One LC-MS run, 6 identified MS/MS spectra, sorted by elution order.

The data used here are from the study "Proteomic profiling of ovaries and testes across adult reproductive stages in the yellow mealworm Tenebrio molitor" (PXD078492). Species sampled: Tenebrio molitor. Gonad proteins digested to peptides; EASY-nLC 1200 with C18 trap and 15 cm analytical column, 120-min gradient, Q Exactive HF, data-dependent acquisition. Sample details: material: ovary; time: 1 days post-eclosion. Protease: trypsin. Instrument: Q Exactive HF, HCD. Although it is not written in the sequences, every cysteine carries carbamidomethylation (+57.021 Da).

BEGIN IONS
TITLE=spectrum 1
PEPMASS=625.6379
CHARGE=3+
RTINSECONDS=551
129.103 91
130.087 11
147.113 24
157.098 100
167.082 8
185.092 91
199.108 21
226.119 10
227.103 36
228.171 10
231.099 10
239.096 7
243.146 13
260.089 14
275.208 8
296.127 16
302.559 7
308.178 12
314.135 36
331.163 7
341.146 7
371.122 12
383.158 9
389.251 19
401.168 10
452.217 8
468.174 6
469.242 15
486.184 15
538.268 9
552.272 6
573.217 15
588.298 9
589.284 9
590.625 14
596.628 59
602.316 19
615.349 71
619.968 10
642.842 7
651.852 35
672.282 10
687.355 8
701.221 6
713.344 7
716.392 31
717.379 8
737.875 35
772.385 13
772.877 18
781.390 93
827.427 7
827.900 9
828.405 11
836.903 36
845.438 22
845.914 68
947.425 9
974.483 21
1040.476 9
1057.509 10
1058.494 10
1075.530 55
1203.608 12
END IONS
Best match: SPESGDVKTEETPENKK
Match confidence: high
PTMs: none | Precursor mass error: +0.7 ppm | Protein: Uncharacterized protein (GEV33_007306, A0A8J6HB07)
Peak identities: 147.11 = y(1), 275.21 = y(2), 389.25 = y(3), 615.35 = y(5), 308.18 = y(5)^2, 716.39 = y(6), 845.44 = y(7), 974.48 = y(8), 1075.53 = y(9), 538.27 = y(9)^2, 602.32 = y(10)^2, 651.85 = y(11)^2, 737.88 = y(13)^2, 781.39 = y(14)^2, 845.91 = y(15)^2, 596.63 = y(16)^3, 185.09 = b(2), 314.14 = b(3), 401.17 = b(4), 573.22 = b(6), 672.28 = b(7), 129.10 = y(1)-18, 130.09 = y(1)-17, 827.43 = y(7)-18, 828.41 = y(7)-17, 1057.51 = y(9)-18, 1058.49 = y(9)-17, 642.84 = y(11)-18^2, 772.39 = y(14)-18^2, 772.88 = y(14)-17^2, 836.90 = y(15)-18^2, 167.08 = b(2)-18, 296.13 = b(3)-18, 383.16 = b(4)-18, 157.10 = a(2), 619.97 = precursor-17^3, 199.11 = internal TP, 227.10 = internal PE, 228.17 = internal VK, 231.10 = internal TE, 243.15 = internal NK, 260.09 = internal SGD, 341.15 = internal PEN, 469.24 = internal PENK, 486.18 = internal PESGD

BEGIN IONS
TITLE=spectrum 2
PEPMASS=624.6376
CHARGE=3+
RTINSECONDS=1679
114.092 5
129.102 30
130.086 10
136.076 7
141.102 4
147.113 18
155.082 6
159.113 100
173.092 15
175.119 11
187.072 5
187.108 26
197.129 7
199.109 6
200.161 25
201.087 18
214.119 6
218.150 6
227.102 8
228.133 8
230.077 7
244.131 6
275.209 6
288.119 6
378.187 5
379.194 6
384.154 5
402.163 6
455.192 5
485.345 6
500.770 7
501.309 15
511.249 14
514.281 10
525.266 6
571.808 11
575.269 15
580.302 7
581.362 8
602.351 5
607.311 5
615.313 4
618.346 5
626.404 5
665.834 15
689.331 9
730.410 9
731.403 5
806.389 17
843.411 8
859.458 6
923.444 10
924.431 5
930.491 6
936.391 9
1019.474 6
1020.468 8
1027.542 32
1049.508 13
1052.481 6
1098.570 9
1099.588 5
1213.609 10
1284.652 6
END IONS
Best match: SVGGDATADAPAEGATPEKK
Match confidence: high
PTMs: none | Precursor mass error: +0.1 ppm | Protein: Peptidase A1 domain-containing protein (GEV33_011095, A0A8J6HC79)
Peak identities: 147.11 = y(1), 275.21 = y(2), 501.31 = y(4), 602.35 = y(5), 730.41 = y(7), 859.46 = y(8), 930.49 = y(9), 1027.54 = y(10), 514.28 = y(10)^2, 1098.57 = y(11), 1213.61 = y(12), 607.31 = y(12)^2, 1284.65 = y(13), 843.41 = y(18)^2, 187.11 = b(2), 244.13 = b(3), 129.10 = y(1)-18, 130.09 = y(1)-17, 806.39 = y(17)-17^2, 159.11 = a(2), 155.08 = internal AT-18, 173.09 = internal AT, 187.07 = internal DA, 199.11 = internal TP, 201.09 = internal AE, 214.12 = internal VGG, 227.10 = internal PE, 230.08 = internal GGD, 288.12 = internal DAT

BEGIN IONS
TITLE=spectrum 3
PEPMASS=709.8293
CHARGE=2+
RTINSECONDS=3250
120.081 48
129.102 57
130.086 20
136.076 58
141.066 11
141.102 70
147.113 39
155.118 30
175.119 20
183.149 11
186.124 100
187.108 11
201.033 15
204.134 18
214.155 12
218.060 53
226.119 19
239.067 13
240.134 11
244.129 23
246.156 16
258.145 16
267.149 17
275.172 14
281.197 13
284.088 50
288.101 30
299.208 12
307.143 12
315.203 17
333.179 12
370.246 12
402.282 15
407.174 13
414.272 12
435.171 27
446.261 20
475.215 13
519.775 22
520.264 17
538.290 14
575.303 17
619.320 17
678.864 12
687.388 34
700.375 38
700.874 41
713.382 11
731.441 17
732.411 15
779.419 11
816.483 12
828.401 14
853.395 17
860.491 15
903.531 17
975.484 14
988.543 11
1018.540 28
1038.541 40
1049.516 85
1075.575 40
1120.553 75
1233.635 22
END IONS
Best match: GCYPLDGHVLCK
Match confidence: high
PTMs: only the fixed ones | Precursor mass error: -3.0 ppm | Protein: LIM zinc-binding domain-containing protein (GEV33_013666, A0A8J6H763)
Peak identities: 147.11 = y(1), 307.14 = y(2), 713.38 = y(6), 828.40 = y(7), 1038.54 = y(9), 519.78 = y(9)^2, 218.06 = b(2), 129.10 = y(1)-18, 130.09 = y(1)-17, 136.08 = Imm-Y

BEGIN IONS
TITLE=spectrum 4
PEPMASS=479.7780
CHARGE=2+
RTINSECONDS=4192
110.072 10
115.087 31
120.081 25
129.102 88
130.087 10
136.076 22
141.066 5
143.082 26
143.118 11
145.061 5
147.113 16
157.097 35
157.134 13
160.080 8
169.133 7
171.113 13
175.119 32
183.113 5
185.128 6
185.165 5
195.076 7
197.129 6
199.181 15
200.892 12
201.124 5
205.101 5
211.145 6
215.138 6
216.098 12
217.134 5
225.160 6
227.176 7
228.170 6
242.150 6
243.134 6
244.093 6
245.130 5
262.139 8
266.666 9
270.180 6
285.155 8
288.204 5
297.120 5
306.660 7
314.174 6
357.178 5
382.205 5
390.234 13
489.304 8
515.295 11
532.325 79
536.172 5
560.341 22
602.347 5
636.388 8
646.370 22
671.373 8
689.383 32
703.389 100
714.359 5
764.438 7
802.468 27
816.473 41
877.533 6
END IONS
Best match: AALGNPFIR
Match confidence: high
PTMs: none | Precursor mass error: +1.9 ppm | Protein: ADP-ribosylation factor GTPase-activating protein 1 (GEV33_010661, A0A8J6HCH3)
Peak identities: 175.12 = y(1), 288.20 = y(2), 532.33 = y(4), 266.67 = y(4)^2, 646.37 = y(5), 703.39 = y(6), 816.47 = y(7), 143.08 = b(2), 515.30 = y(4)-17, 115.09 = a(2), 228.17 = a(3), 143.12 = internal LG-28, 157.13 = internal AL-28, 171.11 = internal LG, 185.13 = internal AL, 217.13 = internal PF-28, 242.15 = internal ALG, 245.13 = internal PF, 285.16 = internal LGN, 120.08 = Imm-F

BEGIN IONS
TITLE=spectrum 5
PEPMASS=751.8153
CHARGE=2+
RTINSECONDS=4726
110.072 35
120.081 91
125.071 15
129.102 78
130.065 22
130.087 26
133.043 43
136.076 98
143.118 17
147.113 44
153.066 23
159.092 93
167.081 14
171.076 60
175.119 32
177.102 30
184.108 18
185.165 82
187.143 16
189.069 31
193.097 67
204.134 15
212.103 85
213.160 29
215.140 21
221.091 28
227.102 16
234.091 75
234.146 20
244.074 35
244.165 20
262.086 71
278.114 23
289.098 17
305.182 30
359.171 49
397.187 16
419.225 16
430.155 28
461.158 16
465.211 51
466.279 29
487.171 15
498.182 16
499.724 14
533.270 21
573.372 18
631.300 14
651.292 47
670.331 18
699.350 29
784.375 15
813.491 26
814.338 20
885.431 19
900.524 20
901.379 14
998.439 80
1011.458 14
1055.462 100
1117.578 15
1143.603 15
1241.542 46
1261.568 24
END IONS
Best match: CTWGPSYWCASK
Match confidence: high
PTMs: only the fixed ones | Precursor mass error: +2.8 ppm | Protein: Saposin (GEV33_010019, A0A8J6HE80)
Peak identities: 147.11 = y(1), 234.15 = y(2), 305.18 = y(3), 465.21 = y(4), 651.29 = y(5), 901.38 = y(7), 998.44 = y(8), 499.72 = y(8)^2, 1055.46 = y(9), 1241.54 = y(10), 262.09 = b(2), 129.10 = y(1)-18, 130.09 = y(1)-17, 244.07 = b(2)-18, 430.16 = b(3)-18, 487.17 = b(4)-18, 133.04 = a(1), 234.09 = a(2), 136.08 = Imm-Y, 159.09 = Imm-W

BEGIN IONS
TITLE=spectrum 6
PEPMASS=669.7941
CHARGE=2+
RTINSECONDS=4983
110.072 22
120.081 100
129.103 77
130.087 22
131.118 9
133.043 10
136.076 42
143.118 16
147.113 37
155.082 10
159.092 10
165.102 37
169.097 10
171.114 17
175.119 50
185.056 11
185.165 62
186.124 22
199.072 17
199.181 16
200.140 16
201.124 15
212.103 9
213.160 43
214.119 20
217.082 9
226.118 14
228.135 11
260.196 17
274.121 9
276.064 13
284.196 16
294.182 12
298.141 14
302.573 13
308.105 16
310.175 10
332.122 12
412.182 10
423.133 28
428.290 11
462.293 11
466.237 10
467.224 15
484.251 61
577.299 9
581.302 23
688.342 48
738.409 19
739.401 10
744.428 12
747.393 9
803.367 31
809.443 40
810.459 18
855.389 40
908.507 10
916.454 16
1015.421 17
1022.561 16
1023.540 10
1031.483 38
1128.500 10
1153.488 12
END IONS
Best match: FCDLDGFPPDR
Match confidence: high
PTMs: only the fixed ones | Precursor mass error: +1.9 ppm | Protein: Histone H2A.V (GEV33_007391, A0A8J6HIE2)
Peak identities: 175.12 = y(1), 484.25 = y(4), 688.34 = y(6), 803.37 = y(7), 916.45 = y(8), 1031.48 = y(9), 308.11 = b(2), 423.13 = b(3), 466.24 = y(4)-18, 467.22 = y(4)-17, 120.08 = Imm-F, 133.04 = Imm-C(cam)
Apparently also in the isolation window: ESVNVAFETTLK [z=2] - 147.11 = y(1), 217.08 = b(2), 260.20 = y(2), 462.29 = y(4), 738.41 = y(6), 809.44 = y(7), 908.51 = y(8)